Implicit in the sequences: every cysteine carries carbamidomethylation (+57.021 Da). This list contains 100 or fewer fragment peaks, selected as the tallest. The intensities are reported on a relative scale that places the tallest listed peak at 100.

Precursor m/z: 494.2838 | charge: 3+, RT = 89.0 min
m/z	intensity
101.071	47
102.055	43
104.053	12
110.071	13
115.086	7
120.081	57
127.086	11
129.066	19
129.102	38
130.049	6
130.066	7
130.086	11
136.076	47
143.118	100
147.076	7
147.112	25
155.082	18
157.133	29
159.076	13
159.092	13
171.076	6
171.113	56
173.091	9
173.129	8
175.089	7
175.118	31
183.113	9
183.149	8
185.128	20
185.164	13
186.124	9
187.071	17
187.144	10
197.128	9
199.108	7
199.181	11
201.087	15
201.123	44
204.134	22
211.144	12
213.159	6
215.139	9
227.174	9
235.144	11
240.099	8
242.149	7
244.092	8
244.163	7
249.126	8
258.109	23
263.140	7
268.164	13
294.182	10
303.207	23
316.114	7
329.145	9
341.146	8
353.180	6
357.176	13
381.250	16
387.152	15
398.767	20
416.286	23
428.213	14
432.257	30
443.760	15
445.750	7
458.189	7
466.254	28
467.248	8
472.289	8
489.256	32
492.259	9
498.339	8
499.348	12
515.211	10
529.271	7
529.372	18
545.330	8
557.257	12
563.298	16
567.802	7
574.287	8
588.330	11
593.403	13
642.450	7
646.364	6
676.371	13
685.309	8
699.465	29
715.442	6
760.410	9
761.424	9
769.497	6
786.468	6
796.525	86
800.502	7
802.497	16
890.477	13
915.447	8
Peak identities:
  143.118 a2+
  796.525 y8+
  171.113 b2+
  101.071 immonium Q
  102.055 immonium E
  129.102 y1-H2O+
  147.112 y1+
  258.109 int. ADA
  416.286 y4+
  204.134 y2+
  398.767 y8++
  529.372 y5+
  381.250 int. PGLI
  387.152 int. ADAE
  428.213 b5+
  357.176 b4+
  593.403 int. PGLIIV
  268.164 int. PGL
  557.257 b6+
  130.086 y1-NH3+
  186.124 y2-H2O+
  329.145 int. AEQ
  685.309 b7+
  316.114 int. DAE
  642.450 y6+
  242.149 b3+
Plausible peptides: {"GIADAEQPGLIIVGK": 0.80, "AVADAEQPGLIIVGK": 0.05}
The fragments do not clearly separate these candidates.
Observed mass: 1479.830 Da

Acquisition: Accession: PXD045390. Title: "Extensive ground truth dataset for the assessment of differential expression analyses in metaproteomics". Peptides were produced with trypsin as the protease. The peptide ions were fragmented by HCD; the mass spectrometer was Orbitrap Exploris 480.